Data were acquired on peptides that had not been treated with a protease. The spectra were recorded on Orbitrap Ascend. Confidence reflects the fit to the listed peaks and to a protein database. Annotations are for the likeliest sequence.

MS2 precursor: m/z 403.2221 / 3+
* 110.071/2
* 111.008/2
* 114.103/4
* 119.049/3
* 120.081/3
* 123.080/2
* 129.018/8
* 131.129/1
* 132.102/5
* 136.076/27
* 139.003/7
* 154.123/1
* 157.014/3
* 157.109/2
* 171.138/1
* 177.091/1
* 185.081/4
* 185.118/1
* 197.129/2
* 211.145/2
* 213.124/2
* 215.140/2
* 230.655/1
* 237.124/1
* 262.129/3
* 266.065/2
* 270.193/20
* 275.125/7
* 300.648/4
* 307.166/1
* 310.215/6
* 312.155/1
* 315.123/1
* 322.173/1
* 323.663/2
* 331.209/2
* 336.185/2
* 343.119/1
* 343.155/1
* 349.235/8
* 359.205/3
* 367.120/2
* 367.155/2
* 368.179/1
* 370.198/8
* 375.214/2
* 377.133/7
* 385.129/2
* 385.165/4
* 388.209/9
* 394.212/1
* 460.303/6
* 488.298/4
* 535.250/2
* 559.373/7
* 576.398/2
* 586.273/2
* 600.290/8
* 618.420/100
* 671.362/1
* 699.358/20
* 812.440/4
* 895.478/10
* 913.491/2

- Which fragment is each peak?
  y1 at 132.102, b2 at 275.125, b3 at 388.209, b5 at 600.290, b5^2 at 300.648, b6 at 699.358, b7 at 812.440, b8 at 913.491, b3-18 at 370.198, b8-18 at 895.478, a6 at 671.362, internal PDV at 312.155, immonium H at 110.071, immonium Y at 136.076

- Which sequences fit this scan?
  HHIPDVITYL
Confidence in the match: 99%

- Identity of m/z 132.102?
  The ion at m/z 132.102 is y1, corresponding to the last residue (L), charge 1+.

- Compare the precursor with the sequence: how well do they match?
  The calculated m/z is 403.2205, so the error is +3.9 ppm.

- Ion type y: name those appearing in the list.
  y1.

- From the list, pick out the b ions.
  b2, b3, b5, b6, b7 and b8.